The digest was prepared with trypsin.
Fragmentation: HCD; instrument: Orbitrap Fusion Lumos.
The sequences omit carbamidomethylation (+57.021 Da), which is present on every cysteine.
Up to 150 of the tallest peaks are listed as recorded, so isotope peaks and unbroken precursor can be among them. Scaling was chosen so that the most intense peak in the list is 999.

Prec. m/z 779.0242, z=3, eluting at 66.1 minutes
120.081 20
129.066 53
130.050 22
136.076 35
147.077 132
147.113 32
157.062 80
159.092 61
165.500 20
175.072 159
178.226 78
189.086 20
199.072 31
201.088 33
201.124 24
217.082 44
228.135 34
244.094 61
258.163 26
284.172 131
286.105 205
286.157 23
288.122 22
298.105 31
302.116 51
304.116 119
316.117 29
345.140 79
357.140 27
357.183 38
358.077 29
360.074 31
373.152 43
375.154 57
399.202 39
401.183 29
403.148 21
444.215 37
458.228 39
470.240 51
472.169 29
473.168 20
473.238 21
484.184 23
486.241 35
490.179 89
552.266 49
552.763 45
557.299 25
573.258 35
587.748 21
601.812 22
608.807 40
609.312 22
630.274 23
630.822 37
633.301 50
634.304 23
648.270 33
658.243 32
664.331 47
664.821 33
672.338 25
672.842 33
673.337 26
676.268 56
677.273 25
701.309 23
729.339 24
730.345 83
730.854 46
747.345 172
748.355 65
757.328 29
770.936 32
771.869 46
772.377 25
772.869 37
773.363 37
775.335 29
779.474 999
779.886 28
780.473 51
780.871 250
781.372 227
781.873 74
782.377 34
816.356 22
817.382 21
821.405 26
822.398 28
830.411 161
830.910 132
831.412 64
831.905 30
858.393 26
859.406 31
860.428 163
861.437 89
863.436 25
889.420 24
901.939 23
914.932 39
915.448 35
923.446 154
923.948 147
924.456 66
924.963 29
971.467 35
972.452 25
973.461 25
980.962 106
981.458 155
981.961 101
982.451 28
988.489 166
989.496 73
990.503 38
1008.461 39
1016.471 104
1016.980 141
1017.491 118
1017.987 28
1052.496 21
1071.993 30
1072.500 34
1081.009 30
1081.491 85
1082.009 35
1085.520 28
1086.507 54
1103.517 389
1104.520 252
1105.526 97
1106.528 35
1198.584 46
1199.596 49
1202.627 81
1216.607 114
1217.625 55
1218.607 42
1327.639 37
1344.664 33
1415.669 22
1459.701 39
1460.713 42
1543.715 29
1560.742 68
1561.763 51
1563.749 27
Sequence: SSEADWVTDQLN[+0.9840]QINYADHK (0.95)
Theoretical neutral mass: 2334.0400 Da
Error: +4.6 ppm
Explained intensity: 71%
Order taken from the database: none
Peak labels: 147.11 is y1, 284.17 is y2, 399.20 is y3, 470.24 is y4, 633.30 is y5, 747.35 is y6, 860.43 is y7, 988.49 is y8, 1103.52 is y9, 552.27 is y9^2, 1216.61 is y10, 608.81 is y10^2, 1344.66 is y11, 672.84 is y11^2, 1459.70 is y12, 730.35 is y12^2, 1560.74 is y13, 780.87 is y13^2, 830.41 is y14^2, 923.45 is y15^2, 980.96 is y16^2, 1016.47 is y17^2, 1081.01 is y18^2, 175.07 is b2, 304.12 is b3, 375.15 is b4, 490.18 is b5, 676.27 is b6, 775.34 is b7, 729.34 is y6-H2O, 971.47 is y8-NH3, 486.24 is y8-NH3^2, 1085.52 is y9-H2O, 1086.51 is y9-NH3, 1198.58 is y10-H2O, 1199.60 is y10-NH3, 1327.64 is y11-NH3, 664.33 is y11-NH3^2, 1543.72 is y13-NH3, 771.87 is y13-H2O^2, 821.41 is y14-H2O^2, 914.93 is y15-NH3^2, 972.45 is y16-NH3^2, 1071.99 is y18-H2O^2, 157.06 is b2-H2O, 286.11 is b3-H2O, 357.14 is b4-H2O, 472.17 is b5-H2O, 658.24 is b6-H2O, 757.33 is b7-H2O, 147.08 is a2, 648.27 is a6, 199.07 is internal SE-H2O, 201.09 is internal EA, 201.12 is internal VT, 217.08 is internal SE, 228.14 is internal IN, 244.09 is internal DQ, 258.16 is internal WV-CO, 286.16 is internal WV, 288.12 is internal SEA, 298.11 is internal EAD-H2O, 302.12 is internal DW, 316.12 is internal EAD, 345.14 is internal TDQ, 357.18 is internal DQL, 373.15 is internal ADW, 401.18 is internal DWV, 403.15 is internal SEAD, 444.22 is internal VTDQ, 458.23 is internal TDQL, 136.08 is Y immonium, 159.09 is W immonium, 552.76 is y9^2 M+1, 609.31 is y10^2 M+1, 634.30 is y5 M+1, 677.27 is b6 M+1, 748.36 is y6 M+1, 772.38 is y13-H2O^2 M+1, 781.37 is y13^2 M+1, 781.87 is y13^2 M+2, 782.38 is y13^2 M+3, 830.91 is y14^2 M+1, 831.41 is y14^2 M+2, 861.44 is y7 M+1, 923.95 is y15^2 M+1, 924.46 is y15^2 M+2, 924.96 is y15^2 M+3, 981.46 is y16^2 M+1, 981.96 is y16^2 M+2, 989.50 is y8 M+1, 990.50 is y8 M+2, 1016.98 is y17^2 M+1, 1072.50 is y18-H2O^2 M+1, 1104.52 is y9 M+1, 1105.53 is y9 M+2, 1106.53 is y9 M+3, 1460.71 is y12 M+1